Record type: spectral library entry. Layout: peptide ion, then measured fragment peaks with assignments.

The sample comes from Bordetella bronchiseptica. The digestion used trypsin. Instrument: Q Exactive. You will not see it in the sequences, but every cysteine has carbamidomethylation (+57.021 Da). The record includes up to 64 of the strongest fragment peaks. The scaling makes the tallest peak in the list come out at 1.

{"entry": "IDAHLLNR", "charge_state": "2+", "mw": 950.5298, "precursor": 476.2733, "x": [101.07, 102.06, 110.07, 112.09, 113.07, 115.09, 116.07, 120.08, 124.04, 129.10, 130.09, 136.08, 141.10, 143.12, 147.11, 157.13, 158.09, 159.08, 159.09, 166.06, 169.10, 171.11, 171.15, 173.09, 173.13, 175.12, 178.13, 181.11, 183.11, 186.09, 187.11, 187.14, 192.08, 201.12, 204.13, 205.10, 207.11, 209.10, 215.14, 223.15, 229.12, 231.11, 251.15, 262.14, 272.14, 289.16, 322.19, 324.13, 326.70, 362.22, 402.25, 409.22, 419.73, 437.21, 498.31, 515.33, 562.30, 616.34, 652.39, 674.41, 709.36, 723.43, 738.46, 838.45], "height": [0.15, 0.11, 1.00, 0.13, 0.05, 0.13, 0.09, 0.65, 0.09, 0.35, 0.14, 0.41, 0.10, 0.20, 0.17, 0.08, 0.09, 0.08, 0.06, 0.07, 0.07, 0.16, 0.07, 0.06, 0.05, 0.63, 0.08, 0.13, 0.12, 0.05, 0.09, 0.20, 0.07, 0.27, 0.07, 0.05, 0.10, 0.27, 0.09, 0.11, 0.32, 0.11, 0.13, 0.05, 0.10, 0.10, 0.09, 0.14, 0.18, 0.07, 0.36, 0.12, 0.08, 0.11, 0.08, 0.85, 0.08, 0.08, 0.18, 0.06, 0.08, 0.26, 0.07, 0.23], "assignment": ["", "", "imm. H", "imm. R-17", "", "", "", "", "", "", "", "", "", "", "", "", "y1-17", "", "", "", "", "", "", "", "", "y1", "", "internal-AH-28", "", "", "", "", "", "a2", "", "", "", "internal-AH", "", "internal-HL-28", "b2", "", "internal-HL", "", "y2-17", "y2", "internal-AHL", "internal-DAH", "y5^2+", "y6^2+", "y3", "a4", "y7^2+", "b4", "y4-17", "y4", "", "", "y5", "", "", "y6", "", "y7"]}
Reliability: confident, 99%

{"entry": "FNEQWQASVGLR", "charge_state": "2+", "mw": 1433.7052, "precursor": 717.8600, "x": [101.07, 102.06, 104.37, 110.07, 119.05, 120.08, 127.09, 129.07, 129.10, 130.07, 130.09, 136.08, 141.07, 141.10, 143.12, 147.11, 157.10, 157.13, 158.09, 159.08, 159.09, 165.10, 169.13, 173.13, 175.12, 183.15, 185.13, 185.17, 186.12, 187.07, 187.09, 187.14, 197.13, 201.12, 212.10, 213.16, 214.12, 215.14, 217.10, 226.12, 242.15, 243.13, 244.09, 245.09, 258.11, 259.09, 262.12, 286.14, 316.11, 345.22, 391.16, 429.20, 444.28, 531.33, 572.38, 602.36, 662.34, 675.38, 730.42, 742.48, 841.55, 896.49, 916.50, 1044.56], "height": [0.15, 0.20, 0.07, 0.22, 0.07, 1.00, 0.08, 0.08, 0.60, 0.11, 0.08, 0.29, 0.06, 0.08, 0.06, 0.14, 0.13, 0.11, 0.07, 0.10, 0.14, 0.14, 0.09, 0.08, 0.32, 0.10, 0.09, 0.17, 0.18, 0.16, 0.06, 0.08, 0.12, 0.09, 0.07, 0.15, 0.07, 0.14, 0.15, 0.06, 0.09, 0.12, 0.06, 0.09, 0.07, 0.07, 0.23, 0.07, 0.19, 0.11, 0.12, 0.07, 0.18, 0.13, 0.06, 0.22, 0.06, 0.07, 0.23, 0.09, 0.08, 0.13, 0.26, 0.09], "assignment": ["imm. Q", "imm. E", "", "", "", "imm. F", "", "", "", "", "", "", "", "", "", "", "", "", "y1-17", "", "imm. W", "", "", "", "y1", "", "", "", "", "", "", "", "", "", "", "", "", "", "", "", "", "", "", "b2-17", "", "", "b2", "", "", "y3", "b3", "", "", "y5", "", "y6", "", "", "y7", "", "", "", "y8", "y9"]}
Reliability: confident, 99%

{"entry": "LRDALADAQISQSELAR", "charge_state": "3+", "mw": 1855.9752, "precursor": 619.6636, "x": [101.07, 102.05, 104.42, 110.07, 115.09, 120.08, 129.07, 129.10, 130.09, 136.08, 141.07, 143.12, 147.11, 157.10, 157.13, 158.09, 159.08, 166.06, 171.11, 173.13, 175.12, 185.13, 186.09, 187.07, 191.12, 197.13, 201.12, 205.10, 212.10, 217.13, 219.15, 233.09, 240.13, 242.15, 299.17, 327.13, 355.20, 359.24, 374.21, 402.24, 515.33, 521.28, 569.34, 575.31, 592.32, 640.38, 683.28, 686.34, 702.36, 703.36, 720.38, 755.40, 790.40, 826.44, 830.41, 849.42, 876.49, 877.49, 893.42, 903.48, 954.50, 996.49, 1067.53, 1230.68], "height": [0.41, 0.19, 0.18, 0.47, 0.12, 0.89, 0.11, 0.63, 0.13, 0.31, 0.20, 0.47, 0.18, 0.25, 0.19, 0.81, 0.16, 0.14, 0.80, 0.24, 0.84, 0.17, 0.69, 0.31, 0.22, 0.15, 0.24, 0.28, 0.22, 0.13, 0.18, 0.34, 0.19, 0.33, 0.23, 0.27, 0.13, 0.14, 0.16, 0.15, 0.27, 0.21, 0.18, 0.41, 0.15, 0.26, 0.12, 0.13, 0.16, 0.40, 0.29, 0.87, 1.00, 0.29, 0.15, 0.26, 0.39, 0.40, 0.25, 0.38, 0.62, 0.20, 0.20, 0.14], "assignment": ["imm. Q", "imm. E", "", "", "", "", "", "", "", "", "", "", "", "", "", "y1-17", "", "", "", "", "y1", "", "", "", "", "", "", "", "", "", "", "", "", "", "", "", "", "y3", "", "", "", "", "b5", "y5", "", "b6", "", "y6-17", "", "", "", "b7", "y7", "b8", "", "", "", "", "", "y8", "b9", "", "", ""]}
Reliability: confident, 99%

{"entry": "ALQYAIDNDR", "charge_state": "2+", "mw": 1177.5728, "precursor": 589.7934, "x": [101.07, 102.06, 104.53, 110.07, 112.09, 116.07, 120.08, 129.07, 129.10, 130.09, 131.12, 136.08, 147.11, 157.13, 158.09, 173.09, 175.12, 185.13, 187.07, 187.14, 197.13, 202.16, 207.11, 215.14, 225.12, 230.08, 234.12, 235.11, 242.15, 245.09, 246.12, 247.11, 264.13, 270.11, 273.12, 274.12, 286.18, 288.12, 290.15, 292.13, 306.15, 313.19, 326.17, 346.14, 355.20, 363.17, 383.19, 387.16, 404.19, 414.25, 418.13, 488.73, 502.19, 515.28, 519.22, 579.28, 632.30, 686.31, 703.34, 849.37, 866.40, 976.45, 977.43, 994.46], "height": [1.00, 0.04, 0.04, 0.10, 0.04, 0.05, 0.09, 0.06, 0.09, 0.05, 0.07, 0.20, 0.04, 1.00, 0.10, 0.04, 0.62, 0.41, 0.07, 0.08, 0.06, 0.03, 0.04, 0.16, 0.05, 0.03, 0.04, 0.06, 0.09, 0.04, 0.14, 0.14, 0.12, 0.11, 0.07, 0.07, 0.03, 0.14, 0.07, 0.06, 0.04, 0.22, 0.05, 0.07, 0.04, 0.06, 0.04, 0.10, 0.45, 0.03, 0.03, 0.10, 0.06, 0.05, 0.41, 0.06, 0.40, 0.04, 0.59, 0.04, 0.63, 0.04, 0.15, 0.16], "assignment": ["imm. Q", "", "", "", "imm. R-17", "", "", "", "", "", "", "imm. Y", "", "a2", "y1-17", "", "y1", "b2", "", "", "", "", "internal-YA-28", "", "", "internal-DN", "", "internal-YA", "internal-LQ", "", "", "", "internal-QY-28", "", "y2-17", "", "", "", "y2", "internal-QY", "", "b3", "", "", "", "internal-QYA", "", "y3-17", "y3", "", "", "y8-18^2+", "y4-17", "", "y4", "", "y5", "y6-17", "y6", "y7-17", "y7", "y8-18", "y8-17", "y8"]}
Reliability: confident, 99%

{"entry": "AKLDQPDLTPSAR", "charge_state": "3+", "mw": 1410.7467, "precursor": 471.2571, "x": [101.07, 102.06, 104.54, 104.55, 110.07, 112.09, 115.09, 116.07, 120.08, 129.07, 129.10, 130.09, 131.08, 133.06, 136.08, 143.12, 147.11, 157.10, 157.13, 158.09, 159.08, 159.09, 171.08, 175.12, 185.09, 185.13, 185.16, 187.14, 200.14, 201.12, 209.09, 213.09, 215.62, 244.09, 248.63, 273.16, 295.21, 313.22, 316.16, 326.17, 333.19, 357.18, 381.22, 412.23, 413.21, 418.17, 428.25, 430.18, 430.24, 446.24, 478.23, 531.29, 539.29, 556.31, 618.31, 626.36, 644.37, 768.39, 784.37, 838.46, 839.43, 1046.86, 1218.10, 1452.35], "height": [0.12, 0.07, 0.13, 0.07, 0.13, 0.05, 0.09, 0.05, 0.16, 0.04, 0.71, 0.05, 0.14, 0.04, 0.17, 0.04, 0.07, 0.06, 0.08, 0.15, 0.09, 0.05, 0.04, 0.41, 0.09, 0.05, 0.06, 0.05, 0.16, 0.05, 0.05, 0.27, 0.13, 0.07, 0.04, 0.05, 0.05, 0.05, 0.07, 0.08, 0.20, 0.08, 0.05, 0.05, 0.10, 0.08, 0.06, 0.05, 1.00, 0.04, 0.05, 0.19, 0.06, 0.10, 0.06, 0.06, 0.09, 0.18, 0.07, 0.06, 0.05, 0.05, 0.04, 0.04], "assignment": ["imm. Q", "", "", "", "", "imm. R-17", "", "", "", "", "", "", "internal-SA-28", "", "", "", "", "internal-PS-28", "", "y1-17", "internal-SA", "", "", "y1", "internal-PS", "", "", "", "b2", "", "", "internal-PD", "y4^2+", "internal-DQ", "", "", "b3-18", "b3", "y3-17", "internal-PDL", "y3", "internal-LDQ", "", "y4-18", "y4-17", "", "b4", "", "y4", "", "", "y5", "b5-17", "b5", "", "y6-18", "y6", "b7", "", "", "y8-17", "", "", ""]}
Reliability: confident, 98%

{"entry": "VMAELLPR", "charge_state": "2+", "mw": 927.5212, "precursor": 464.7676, "x": [101.11, 102.06, 104.05, 108.98, 110.10, 115.09, 115.21, 120.08, 120.40, 128.75, 128.87, 129.10, 130.09, 136.08, 147.11, 152.19, 155.12, 158.10, 173.09, 175.09, 175.12, 185.16, 192.20, 195.08, 201.09, 203.08, 203.12, 213.16, 226.15, 231.12, 243.13, 244.16, 255.14, 272.17, 277.15, 283.14, 302.15, 311.14, 314.17, 332.13, 333.17, 368.23, 385.25, 407.23, 445.21, 498.34, 627.38, 638.30, 673.01, 698.42, 714.32, 717.35, 829.46], "height": [0.02, 0.04, 0.18, 0.02, 0.14, 0.04, 0.02, 0.05, 0.02, 0.03, 0.03, 0.05, 0.03, 0.13, 0.09, 0.02, 1.00, 0.05, 0.06, 0.06, 0.14, 0.23, 0.02, 0.02, 0.18, 0.08, 0.77, 0.05, 0.05, 0.21, 0.06, 0.36, 0.28, 0.19, 0.04, 0.09, 0.03, 0.10, 0.14, 0.07, 0.02, 0.03, 0.10, 0.10, 0.03, 0.34, 0.22, 0.02, 0.03, 0.92, 0.02, 0.09, 0.21], "assignment": ["", "imm. E", "imm. M", "", "", "", "", "", "", "", "", "", "", "", "", "", "", "", "internal-AE-28", "internal-MA-28", "y1", "", "", "", "internal-AE", "internal-MA", "a2", "", "", "b2", "internal-EL", "", "y2-17", "y2", "", "", "b3", "", "internal-AEL", "internal-MAE", "", "y3-17", "y3", "", "internal-MAEL", "y4", "y5", "", "", "y6", "", "", "y7"]}
Reliability: confident, 99%